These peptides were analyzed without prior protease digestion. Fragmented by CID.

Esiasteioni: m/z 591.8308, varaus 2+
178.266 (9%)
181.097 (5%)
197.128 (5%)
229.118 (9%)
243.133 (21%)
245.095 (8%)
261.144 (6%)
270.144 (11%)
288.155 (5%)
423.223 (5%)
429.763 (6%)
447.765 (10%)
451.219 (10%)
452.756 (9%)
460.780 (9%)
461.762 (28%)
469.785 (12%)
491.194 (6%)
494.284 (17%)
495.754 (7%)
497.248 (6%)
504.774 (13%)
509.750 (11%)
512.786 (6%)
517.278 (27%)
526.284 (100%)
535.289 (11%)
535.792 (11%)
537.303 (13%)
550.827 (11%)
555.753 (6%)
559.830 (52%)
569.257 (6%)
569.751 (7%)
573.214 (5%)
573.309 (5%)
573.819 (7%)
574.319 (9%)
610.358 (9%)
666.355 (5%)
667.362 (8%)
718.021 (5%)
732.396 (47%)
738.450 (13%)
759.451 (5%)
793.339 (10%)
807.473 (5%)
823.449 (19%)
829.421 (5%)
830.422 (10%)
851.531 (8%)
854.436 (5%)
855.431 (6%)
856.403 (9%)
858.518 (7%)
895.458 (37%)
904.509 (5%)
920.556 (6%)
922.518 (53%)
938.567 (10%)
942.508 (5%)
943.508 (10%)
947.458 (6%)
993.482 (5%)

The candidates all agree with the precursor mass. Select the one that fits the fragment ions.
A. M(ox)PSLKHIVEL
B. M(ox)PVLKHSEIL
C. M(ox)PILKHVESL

A; M(ox)PSLKHIVEL. Matches (b and y ions) = 12 for A, 4 for B and 4 for C.

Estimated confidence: 0.99
Ion assignments: y2 = 261.144; y5 = 610.358; y6 = 738.450; y7 = 851.531; y8 = 938.567; y8^2 = 469.785; b2 = 245.095; b5 = 573.309; b7 = 823.449; b8 = 922.518; b8^2 = 461.762; b9^2 = 526.284; y2-H2O = 243.133; y8-H2O = 920.556; y8-H2O^2 = 460.780; b2-CH4SO = 181.097; b7-CH4SO = 759.451; b8-CH4SO = 858.518; b8-H2O = 904.509; b8-H2O^2 = 452.756; b9-H2O^2 = 517.278; prec-CH4SO^2 = 559.830; VE internal = 229.118